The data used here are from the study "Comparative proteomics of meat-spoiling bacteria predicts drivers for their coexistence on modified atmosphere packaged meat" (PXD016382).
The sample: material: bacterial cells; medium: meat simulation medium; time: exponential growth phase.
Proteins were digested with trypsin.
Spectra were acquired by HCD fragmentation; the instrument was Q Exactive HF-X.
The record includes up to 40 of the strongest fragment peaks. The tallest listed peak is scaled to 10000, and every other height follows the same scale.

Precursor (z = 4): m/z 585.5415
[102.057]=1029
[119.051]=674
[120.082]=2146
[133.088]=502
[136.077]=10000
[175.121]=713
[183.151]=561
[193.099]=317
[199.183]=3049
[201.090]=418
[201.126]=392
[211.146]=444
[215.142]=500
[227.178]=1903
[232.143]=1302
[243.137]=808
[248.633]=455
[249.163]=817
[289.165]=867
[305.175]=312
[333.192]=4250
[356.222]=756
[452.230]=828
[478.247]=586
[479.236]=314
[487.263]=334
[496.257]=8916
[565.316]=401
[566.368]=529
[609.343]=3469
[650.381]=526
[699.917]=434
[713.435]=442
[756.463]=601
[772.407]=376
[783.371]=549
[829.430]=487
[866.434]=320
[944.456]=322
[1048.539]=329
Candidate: IIEPLFESIAEEDGYLYTGR and an aluminium ion in place of three protons (+23.958 Da), position not fixed by the fragments
Conf.: 90%
Source protein: Decarboxylating 6-phosphogluconate dehydrogenase (gnd, A0AB35G114); Residues: 147-166; Species: Leuconostoc gelidum; Neutral mass: 2338.137 Da
Marked peaks:
  102.057 immonium E
  120.082 immonium F
  136.077 immonium Y
  175.121 y1
  183.151 int(PL-28)
  199.183 a2
  201.090 int(AE)
  201.126 int(SI)
  211.146 int(PL)
  215.142 int(IE-28)
  227.178 b2
  232.143 y2
  243.137 int(IE)
  248.633 y4^2
  305.175 y5^2
  333.192 y3
  356.222 b3
  478.247 y4-18
  487.263 int(EPLF)
  496.257 y4
  609.343 y5
  713.435 b6
  772.407 y6
  829.430 y7
  866.434 b7
  944.456 y8
  1048.539 b9-18